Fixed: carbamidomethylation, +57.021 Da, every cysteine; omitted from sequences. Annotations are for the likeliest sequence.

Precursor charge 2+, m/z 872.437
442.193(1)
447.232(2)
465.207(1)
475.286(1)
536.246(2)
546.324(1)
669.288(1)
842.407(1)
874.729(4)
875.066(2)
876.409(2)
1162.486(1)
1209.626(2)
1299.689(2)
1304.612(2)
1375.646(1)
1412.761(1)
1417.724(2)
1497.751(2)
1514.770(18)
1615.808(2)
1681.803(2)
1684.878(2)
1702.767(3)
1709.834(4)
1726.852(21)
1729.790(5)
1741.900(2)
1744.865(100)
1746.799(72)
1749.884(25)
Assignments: 475.286 is y4+, 546.324 is y5+, 1299.689 is y12+, 669.288 is b6+, 1497.751 is y14-H2O+
Peptide call: IDSEHSSDTLLATLNK, 85%
Mods: none
Calculated mass: 1742.8687 Da
Cleavages seen: 4 of 15
Neutral mass: 1742.859 Da
Peptide ends: one end was not made by the enzyme

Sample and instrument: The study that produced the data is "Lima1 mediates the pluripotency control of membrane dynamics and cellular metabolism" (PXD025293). The sample analysed here came from Mus musculus. Recorded for this sample: treatment: proximity-dependent biotinylation of Lima1 interactors; extract: anti-biotin antibody enrichment of biotinylated peptides. Proteins were subjected to digestion with trypsin. Instrument: timsTOF Pro. Charge deconvolution was applied to those fragments whose charge was readable.